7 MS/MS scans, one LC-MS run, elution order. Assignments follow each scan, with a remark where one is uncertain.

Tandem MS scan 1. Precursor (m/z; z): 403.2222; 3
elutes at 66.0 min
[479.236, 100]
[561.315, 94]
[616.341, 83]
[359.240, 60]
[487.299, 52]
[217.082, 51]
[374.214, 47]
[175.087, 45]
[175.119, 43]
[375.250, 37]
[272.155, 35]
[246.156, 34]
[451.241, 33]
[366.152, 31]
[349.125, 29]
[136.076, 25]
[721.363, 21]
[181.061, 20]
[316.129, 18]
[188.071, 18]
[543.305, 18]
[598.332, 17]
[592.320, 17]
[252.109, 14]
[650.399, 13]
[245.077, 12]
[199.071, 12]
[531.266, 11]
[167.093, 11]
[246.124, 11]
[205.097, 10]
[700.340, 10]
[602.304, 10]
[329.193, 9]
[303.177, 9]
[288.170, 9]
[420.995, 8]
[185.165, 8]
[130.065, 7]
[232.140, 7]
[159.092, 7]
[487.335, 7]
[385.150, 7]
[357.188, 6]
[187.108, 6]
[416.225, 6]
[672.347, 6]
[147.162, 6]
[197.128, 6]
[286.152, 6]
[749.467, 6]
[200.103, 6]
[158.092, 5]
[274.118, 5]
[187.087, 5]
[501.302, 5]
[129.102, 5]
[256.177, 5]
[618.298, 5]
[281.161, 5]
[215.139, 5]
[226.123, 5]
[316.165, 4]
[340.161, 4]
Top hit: H[Carbamidomethyl]GNILEIAQR (45%) or [Carbamidomethyl]-HGNILEIAQR (25%) or none of these (30%)
Matched peaks under the best match: y1-NH3 158.092 | a1 167.093 | y1 175.119 | b2 252.109 | y2-NH3 286.152 | y2 303.177 | b3-NH3 349.125 | y3-NH3 357.188 | b3 366.152 | y3 374.214 | a4 451.241 | b4 479.236 | y4 487.299 | b5 592.320 | y5-H2O 598.332 | y5 616.341 | b6 721.363

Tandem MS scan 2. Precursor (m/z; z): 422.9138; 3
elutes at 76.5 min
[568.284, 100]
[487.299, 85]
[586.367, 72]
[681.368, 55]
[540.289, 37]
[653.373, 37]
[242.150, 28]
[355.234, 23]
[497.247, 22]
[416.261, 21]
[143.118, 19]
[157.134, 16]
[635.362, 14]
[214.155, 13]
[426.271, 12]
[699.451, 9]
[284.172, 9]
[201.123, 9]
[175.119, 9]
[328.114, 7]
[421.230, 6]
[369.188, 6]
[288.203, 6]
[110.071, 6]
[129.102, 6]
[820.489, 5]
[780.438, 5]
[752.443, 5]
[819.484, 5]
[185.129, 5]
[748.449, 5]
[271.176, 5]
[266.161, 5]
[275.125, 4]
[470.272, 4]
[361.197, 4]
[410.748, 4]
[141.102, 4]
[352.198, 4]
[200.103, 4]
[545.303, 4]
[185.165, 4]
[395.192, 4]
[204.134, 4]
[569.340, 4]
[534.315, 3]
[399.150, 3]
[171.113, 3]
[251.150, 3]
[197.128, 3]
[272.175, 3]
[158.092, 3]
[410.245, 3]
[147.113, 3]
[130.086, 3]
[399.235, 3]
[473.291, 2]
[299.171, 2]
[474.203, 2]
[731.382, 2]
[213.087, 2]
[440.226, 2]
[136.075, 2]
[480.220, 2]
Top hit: [Delta:H(2)C(2)]-RADAGAIVAQLR (80%) or none of these (20%)
Matched peaks: int(VA-CO) 143.118 | int(AI-CO) 157.134 | y1-NH3 158.092 | int(VA) 171.113 | y1 175.119 | int(AI) 185.129 | int(AQ) 200.103 | int(QL-CO) 214.155 | int(QL) 242.150 | y2-NH3 271.176 | y2 288.203 | int(VAQ) 299.171 | int(AIVA) 355.234 | b3 369.188 | y3-NH3 399.235 | y3 416.261 | b4 440.226 | y4-NH3 470.272 | b5-NH3 480.220 | y4 487.299 | b5 497.247 | a6 540.289 | b6 568.284 | y5-NH3 569.340 | y5 586.367 | a7 653.373 | b7 681.368 | y6 699.451 | a8 752.443 | b8 780.438

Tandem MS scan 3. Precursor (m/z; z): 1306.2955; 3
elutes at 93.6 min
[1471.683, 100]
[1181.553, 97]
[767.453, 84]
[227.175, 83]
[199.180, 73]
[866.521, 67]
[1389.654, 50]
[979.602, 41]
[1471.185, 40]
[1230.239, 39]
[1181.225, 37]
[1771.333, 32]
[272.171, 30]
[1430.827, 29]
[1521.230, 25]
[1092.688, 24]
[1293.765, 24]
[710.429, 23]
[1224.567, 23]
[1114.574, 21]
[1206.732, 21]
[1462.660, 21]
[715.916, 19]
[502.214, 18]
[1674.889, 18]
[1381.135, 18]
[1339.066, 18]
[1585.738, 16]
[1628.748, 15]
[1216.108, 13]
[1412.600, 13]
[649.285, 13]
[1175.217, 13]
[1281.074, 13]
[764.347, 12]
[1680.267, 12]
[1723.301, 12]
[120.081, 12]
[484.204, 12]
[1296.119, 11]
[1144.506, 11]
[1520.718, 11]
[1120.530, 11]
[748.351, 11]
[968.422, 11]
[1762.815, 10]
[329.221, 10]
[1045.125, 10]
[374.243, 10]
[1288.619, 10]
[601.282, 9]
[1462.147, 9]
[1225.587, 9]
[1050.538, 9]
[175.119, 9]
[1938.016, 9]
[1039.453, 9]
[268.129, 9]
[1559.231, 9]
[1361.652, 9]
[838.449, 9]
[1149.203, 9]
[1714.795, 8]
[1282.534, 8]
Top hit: IIFPSTSEVYGMC[Carbamidomethyl]SDKYFDEDHSNLIVGPVNKPR isolated at M+2 (99%)
Monoisotopic mass: 3913.8655 Da | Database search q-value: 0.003
Matched peaks: imm(F) 120.081 | y1 175.119 | a2 199.180 | b2 227.175 | y2 272.171 | b3 374.243 | int(PSTSE) 502.214 | int(PSTSEV) 601.282 | y6 710.429 | y13++ 715.916 | y7 767.453 | y8 866.521 | y9 979.602 | y18++ 1050.538 | y10 1092.688 | y19++ 1114.574 | y31+++ 1181.225 | y31+++ iso1 1181.553 | y11 1206.732 | y32+++ 1230.239 | y12 1293.765 | y24-NH3++ 1381.135 | y24++ 1389.654 | y13 1430.827 | y25-NH3++ 1462.660 | y25++ 1471.185 | y25++ iso1 1471.683 | y26++ 1520.718 | y26++ iso1 1521.230 | y28++ 1628.748 | y15 1674.889 | y31-NH3++ 1762.815 | y31++ 1771.333

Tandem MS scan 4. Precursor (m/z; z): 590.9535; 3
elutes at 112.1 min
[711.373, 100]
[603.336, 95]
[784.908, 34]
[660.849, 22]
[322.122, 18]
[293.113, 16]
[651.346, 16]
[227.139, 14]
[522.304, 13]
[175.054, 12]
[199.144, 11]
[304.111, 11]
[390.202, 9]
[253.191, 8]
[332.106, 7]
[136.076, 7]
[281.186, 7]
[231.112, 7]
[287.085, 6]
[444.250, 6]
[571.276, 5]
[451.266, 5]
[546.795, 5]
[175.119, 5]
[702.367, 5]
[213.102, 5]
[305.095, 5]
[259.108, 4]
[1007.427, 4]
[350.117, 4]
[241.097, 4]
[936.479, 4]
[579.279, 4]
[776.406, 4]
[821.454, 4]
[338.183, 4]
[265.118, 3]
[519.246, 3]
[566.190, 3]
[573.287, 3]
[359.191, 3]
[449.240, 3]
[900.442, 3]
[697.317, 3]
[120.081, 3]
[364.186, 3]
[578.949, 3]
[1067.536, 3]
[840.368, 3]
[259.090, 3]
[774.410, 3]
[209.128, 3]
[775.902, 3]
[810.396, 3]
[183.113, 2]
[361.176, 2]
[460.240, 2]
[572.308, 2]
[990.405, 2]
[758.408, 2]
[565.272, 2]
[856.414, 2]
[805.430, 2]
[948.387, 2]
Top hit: [Acetyl]-C[Carbamidomethyl]FTDIRDGIEALYR (90%)
Monoisotopic mass: 1769.8407 Da | Precursor error: -1.1 ppm | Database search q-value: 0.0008
Matched peaks: imm(F) 120.081 | imm(Y) 136.076 | a1 175.054 | y1 175.119 | a2 322.122 | b2-H2O 332.106 | y2 338.183 | b2 350.117 | y3 451.266 | y4 522.304 | y9++ 546.795 | b4 566.190 | y10++ 603.336 | y5 651.346 | y11++ 660.849 | y12-H2O++ 702.367 | y12++ 711.373 | y13-H2O++ 775.902 | y13-H2O++ iso1 776.406 | y13++ 784.908 | y7 821.454 | y8 936.479 | b8-NH3 990.405 | b8 1007.427

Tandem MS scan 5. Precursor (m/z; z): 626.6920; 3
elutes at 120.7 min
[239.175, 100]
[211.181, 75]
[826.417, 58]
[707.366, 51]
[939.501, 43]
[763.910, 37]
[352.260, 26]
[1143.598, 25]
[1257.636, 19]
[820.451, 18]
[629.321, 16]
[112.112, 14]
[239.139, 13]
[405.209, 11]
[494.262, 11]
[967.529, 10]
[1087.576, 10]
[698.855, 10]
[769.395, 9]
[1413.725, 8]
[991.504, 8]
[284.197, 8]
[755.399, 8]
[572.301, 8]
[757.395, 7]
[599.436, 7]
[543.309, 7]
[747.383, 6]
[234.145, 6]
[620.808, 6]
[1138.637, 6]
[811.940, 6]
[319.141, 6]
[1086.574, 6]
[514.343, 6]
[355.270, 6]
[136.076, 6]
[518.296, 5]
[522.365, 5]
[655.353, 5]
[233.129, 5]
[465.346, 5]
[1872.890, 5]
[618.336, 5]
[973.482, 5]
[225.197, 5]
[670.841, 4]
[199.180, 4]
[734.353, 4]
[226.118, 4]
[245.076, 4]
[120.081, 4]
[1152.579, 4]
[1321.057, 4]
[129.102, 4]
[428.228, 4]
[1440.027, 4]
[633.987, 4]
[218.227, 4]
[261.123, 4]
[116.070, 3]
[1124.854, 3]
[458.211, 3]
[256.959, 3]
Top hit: [Delta:H(2)C(2)]-VLILGVNGFIGNHLTER (80%) or none of these (20%)
Matched peaks: imm(F) 120.081 | a2 211.181 | b2 239.175 | int(ILG) 284.197 | int(NGF) 319.141 | b3 352.260 | y3 405.209 | b4 465.346 | y4 518.296 | b5 522.365 | y10++ 572.301 | y11-NH3++ 620.808 | y11++ 629.321 | y5 655.353 | y13-NH3++ 698.855 | y13++ 707.366 | y14-NH3++ 755.399 | y14++ 763.910 | y6 769.395 | y15-NH3++ 811.940 | y15++ 820.451 | y7 826.417 | y8 939.501 | y9 1086.574 | y10 1143.598 | y11 1257.636 | y13 1413.725

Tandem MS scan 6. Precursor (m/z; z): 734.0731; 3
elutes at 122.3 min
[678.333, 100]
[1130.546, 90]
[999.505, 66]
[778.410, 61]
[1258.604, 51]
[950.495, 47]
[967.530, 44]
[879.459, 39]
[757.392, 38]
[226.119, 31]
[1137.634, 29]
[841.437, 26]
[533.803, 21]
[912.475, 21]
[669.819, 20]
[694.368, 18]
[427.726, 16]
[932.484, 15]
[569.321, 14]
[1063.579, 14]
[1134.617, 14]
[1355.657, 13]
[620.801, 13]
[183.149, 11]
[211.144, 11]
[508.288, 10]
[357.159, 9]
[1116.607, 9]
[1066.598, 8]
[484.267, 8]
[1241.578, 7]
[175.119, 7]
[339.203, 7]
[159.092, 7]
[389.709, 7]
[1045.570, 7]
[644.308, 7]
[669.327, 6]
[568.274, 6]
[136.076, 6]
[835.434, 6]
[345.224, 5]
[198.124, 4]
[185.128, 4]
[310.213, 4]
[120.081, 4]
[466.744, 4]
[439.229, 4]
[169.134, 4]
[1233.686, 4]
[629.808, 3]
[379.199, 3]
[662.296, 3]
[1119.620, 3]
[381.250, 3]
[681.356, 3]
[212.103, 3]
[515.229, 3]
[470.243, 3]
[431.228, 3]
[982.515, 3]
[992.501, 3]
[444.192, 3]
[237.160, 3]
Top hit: K[Acetyl]C[Carbamidomethyl]DVVLPLVAIATPIEYTR (50%) or [Acetyl]-KC[Carbamidomethyl]DVVLPLVAIATPIEYTR (25%) or none of these (25%)
Matched peaks under the best match: imm(Y) 136.076 | y1 175.119 | int(LP-CO) 183.149 | int(AI) 185.128 | int(LP) 211.144 | int(VLP) 310.213 | b6++ 379.199 | int(PLVA) 381.250 | y6++ 389.709 | b7++ 427.726 | y7-H2O++ 431.228 | y3 439.229 | y8-H2O++ 466.744 | b8++ 484.267 | b9++ 533.803 | y4 568.274 | b10++ 569.321 | b5 644.308 | y5 681.356 | b6 757.392 | y6 778.410 | y7 879.459 | y8-H2O 932.484 | y8 950.495 | b8 967.530 | y9-H2O 1045.570 | y9 1063.579 | b9 1066.598 | y10-H2O 1116.607 | b10-H2O 1119.620 | y10 1134.617 | b10 1137.634 | y11 1233.686

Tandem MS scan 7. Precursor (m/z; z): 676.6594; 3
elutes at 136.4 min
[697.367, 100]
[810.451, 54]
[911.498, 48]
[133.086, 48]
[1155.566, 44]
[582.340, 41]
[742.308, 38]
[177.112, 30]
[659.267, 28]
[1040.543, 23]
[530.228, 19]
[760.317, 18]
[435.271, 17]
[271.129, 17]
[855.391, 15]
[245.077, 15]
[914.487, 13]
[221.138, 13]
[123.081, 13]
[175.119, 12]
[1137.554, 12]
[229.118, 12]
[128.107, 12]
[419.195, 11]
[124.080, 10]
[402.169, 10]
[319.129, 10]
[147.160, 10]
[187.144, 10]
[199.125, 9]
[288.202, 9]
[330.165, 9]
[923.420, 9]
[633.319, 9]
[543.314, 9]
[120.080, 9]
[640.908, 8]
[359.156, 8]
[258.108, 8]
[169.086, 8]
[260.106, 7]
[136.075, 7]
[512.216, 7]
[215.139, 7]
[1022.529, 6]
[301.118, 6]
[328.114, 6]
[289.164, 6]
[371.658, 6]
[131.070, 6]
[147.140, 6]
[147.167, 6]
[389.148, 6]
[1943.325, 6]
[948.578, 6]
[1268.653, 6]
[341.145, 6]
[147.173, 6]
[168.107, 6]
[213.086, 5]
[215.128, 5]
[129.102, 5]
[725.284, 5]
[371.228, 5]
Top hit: [Acetyl]-IDMQETIDETLDFFLR (80%) or none of these (20%)
Matched peaks: imm(F) 120.080 | a1 128.107 | y1 175.119 | int(TI-CO) 187.144 | int(TI) 215.139 | int(ID) 229.118 | int(DE) 245.077 | int(QE) 258.108 | int(MQ) 260.106 | b2 271.129 | y2 288.202 | int(TID) 330.165 | int(QET-H2O) 341.145 | int(QET) 359.156 | int(MQE) 389.148 | b3 402.169 | y3 435.271 | b4-H2O 512.216 | b4 530.228 | y4 582.340 | b5 659.267 | y5 697.367 | b6-H2O 742.308 | b6 760.317 | y6 810.451 | b7-H2O 855.391 | y7 911.498 | y8-H2O 1022.529 | y8 1040.543 | y9-H2O 1137.554 | y9 1155.566 | y10 1268.653

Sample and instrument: The proteins had been digested by trypsin. These spectra were measured on Orbitrap Fusion Lumos.